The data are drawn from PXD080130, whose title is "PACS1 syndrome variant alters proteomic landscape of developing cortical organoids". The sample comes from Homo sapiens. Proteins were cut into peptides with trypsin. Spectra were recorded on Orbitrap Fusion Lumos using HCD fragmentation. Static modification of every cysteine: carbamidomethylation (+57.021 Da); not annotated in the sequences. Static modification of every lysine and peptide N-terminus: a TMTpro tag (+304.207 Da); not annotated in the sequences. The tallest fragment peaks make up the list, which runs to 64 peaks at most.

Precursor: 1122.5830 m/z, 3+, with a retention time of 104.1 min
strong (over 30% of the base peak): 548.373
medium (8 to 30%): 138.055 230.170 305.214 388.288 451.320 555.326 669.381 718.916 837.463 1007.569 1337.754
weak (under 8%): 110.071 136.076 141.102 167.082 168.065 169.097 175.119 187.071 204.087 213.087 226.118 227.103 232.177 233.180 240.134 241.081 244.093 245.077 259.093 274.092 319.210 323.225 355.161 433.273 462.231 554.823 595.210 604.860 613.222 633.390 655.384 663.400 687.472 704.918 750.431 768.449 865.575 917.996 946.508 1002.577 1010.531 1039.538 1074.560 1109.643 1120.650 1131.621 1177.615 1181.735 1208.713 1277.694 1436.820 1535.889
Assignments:
* 451.320 = y1
* 548.373 = y2
* 663.400 = y3
* 750.431 = y4
* 837.463 = y5
* 1007.569 = y7
* 1120.650 = y8
* 433.273 = b1
* 865.575 = b2
* 1109.643 = b4
* 555.326 = b4++
* 1208.713 = b5
* 604.860 = b5++
* 1337.754 = b6
* 669.381 = b6++
* 1436.820 = b7
* 718.916 = b7++
* 1535.889 = b8
* 768.449 = b8++
* 1010.531 = b14-H3PO4++
* 1074.560 = b16-H3PO4++
* 187.071 = internal GE
* 213.087 = internal DP
* 244.093 = internal GEG
* 245.077 = internal ED
* 305.214 = whole tag
Peptide call: QKEDVEVVGGS(ph)DGEGAIGLSSDPK [0.99]
Modifications: phosphorylation on S11
Chemical formula: C122[13C]21H237N30[15N]6O53P
Monoisotopic mass: 3364.7221 Da
Protein match: Anaphase-promoting complex subunit CDC26 (CDC26, Q8NHZ8)
Position in protein: 32-55
Protein's organism: Homo sapiens
Precursor neutral mass: 3364.727 Da
Stretches of unproven order: E3-D4, G9-A16, G18-L19